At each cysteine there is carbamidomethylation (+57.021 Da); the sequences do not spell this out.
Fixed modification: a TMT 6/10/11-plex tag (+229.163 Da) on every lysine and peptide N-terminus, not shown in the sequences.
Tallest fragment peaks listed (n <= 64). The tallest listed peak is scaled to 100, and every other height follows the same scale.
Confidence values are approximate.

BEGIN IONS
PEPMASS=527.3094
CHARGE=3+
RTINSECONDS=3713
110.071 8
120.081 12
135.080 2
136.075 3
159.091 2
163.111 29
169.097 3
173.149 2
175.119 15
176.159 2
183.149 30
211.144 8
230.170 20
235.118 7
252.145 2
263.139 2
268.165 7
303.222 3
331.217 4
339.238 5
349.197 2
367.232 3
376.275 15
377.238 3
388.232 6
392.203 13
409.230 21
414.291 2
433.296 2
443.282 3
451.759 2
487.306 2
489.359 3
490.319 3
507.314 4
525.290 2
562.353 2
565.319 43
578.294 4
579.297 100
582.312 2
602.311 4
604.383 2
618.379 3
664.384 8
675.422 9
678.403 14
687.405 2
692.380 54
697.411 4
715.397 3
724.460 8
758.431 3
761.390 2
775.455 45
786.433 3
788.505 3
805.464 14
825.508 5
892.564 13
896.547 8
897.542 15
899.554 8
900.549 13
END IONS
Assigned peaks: b3 = 579.297, b4 = 692.380, y7 = 775.455, y5 = 565.319, internal-IP-CO = 183.149, y3 = 409.230, whole tag = 230.170, y1 = 175.119, y6 = 678.403, b5 = 805.464, y3-NH3 = 392.203, imm. F = 120.081, imm. H = 110.071, internal-IP = 211.144, a4 = 664.384, internal-PIG = 268.165, internal-PH = 235.118, y7^2 = 388.232, b1 = 377.238, y7-NH3 = 758.431, internal-PIGV = 367.232
Proposed peptide: FSDLIPIGVPHR
Match probability: 99%
Modifications: only the fixed ones
Calculated mass: 1578.9085 Da
Precursor error: -1.3 ppm
Share of listed intensity explained: 67%
Bonds covered: 8 of 11
From protein: Cytochrome P450 2B10 (Cyp2b10, P12791)
Protein positions: 359-370
Species: Mus musculus
Measured neutral mass: 1578.906 Da
Stretches of unproven order: S2-D3, G8-V9, P10-H11

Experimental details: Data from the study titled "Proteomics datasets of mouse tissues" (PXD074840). Sample from Mus musculus. Conditions of this sample: strain: C57BL/6N; sex: male and female mixed in TMT set. Digestion: trypsin. Fragmentation by HCD; spectra measured on Orbitrap Exploris 240.